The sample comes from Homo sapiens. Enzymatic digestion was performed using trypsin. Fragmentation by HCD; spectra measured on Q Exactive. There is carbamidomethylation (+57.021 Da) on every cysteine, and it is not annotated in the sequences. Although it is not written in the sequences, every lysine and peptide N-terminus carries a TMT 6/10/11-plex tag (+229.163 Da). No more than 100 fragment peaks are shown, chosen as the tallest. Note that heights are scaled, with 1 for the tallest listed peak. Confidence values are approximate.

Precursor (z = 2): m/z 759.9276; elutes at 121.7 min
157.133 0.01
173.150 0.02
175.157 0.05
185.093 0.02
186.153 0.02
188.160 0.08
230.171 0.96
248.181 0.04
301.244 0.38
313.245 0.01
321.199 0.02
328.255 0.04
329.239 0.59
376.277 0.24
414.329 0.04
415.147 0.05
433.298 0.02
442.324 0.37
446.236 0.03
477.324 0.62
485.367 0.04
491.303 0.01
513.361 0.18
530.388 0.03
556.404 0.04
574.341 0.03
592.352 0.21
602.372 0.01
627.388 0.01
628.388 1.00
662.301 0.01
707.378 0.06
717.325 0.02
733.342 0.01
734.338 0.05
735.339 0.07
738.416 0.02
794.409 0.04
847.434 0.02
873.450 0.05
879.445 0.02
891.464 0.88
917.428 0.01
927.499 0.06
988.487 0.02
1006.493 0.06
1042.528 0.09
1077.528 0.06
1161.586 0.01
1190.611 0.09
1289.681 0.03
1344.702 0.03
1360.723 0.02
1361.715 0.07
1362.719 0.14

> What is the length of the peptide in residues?
The peptide is 10 residues long.

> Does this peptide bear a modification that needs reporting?
No reportable modification.

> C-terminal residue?
The residue is lysine (K).

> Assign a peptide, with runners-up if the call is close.
VLADPSDDTK, very high

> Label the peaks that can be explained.
376.277  y1
477.324  y2
592.352  y3
707.378  y4
794.409  y5
891.464  y6
446.236  y6 2+
1006.493  y7
1077.528  y8
1190.611  y9
329.239  b1
442.324  b2
513.361  b3
628.388  b4
927.499  b7
1042.528  b8
574.341  y3-H2O
873.450  y6-H2O
988.487  y7-H2O
301.244  a1
414.329  a2
485.367  a3
185.093  int. PS
415.147  int. DPSD
230.171  tag ion

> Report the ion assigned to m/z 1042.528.
m/z 1042.528: b8, the first 8 residues (VLADPSDD), charge 1+.

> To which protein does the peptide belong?
Plectin (PLEC, Q15149), residues 2979 to 2988 (other genes whose proteins hold it: 1).

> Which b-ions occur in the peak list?
b1, b2, b3, b4, b7 and b8.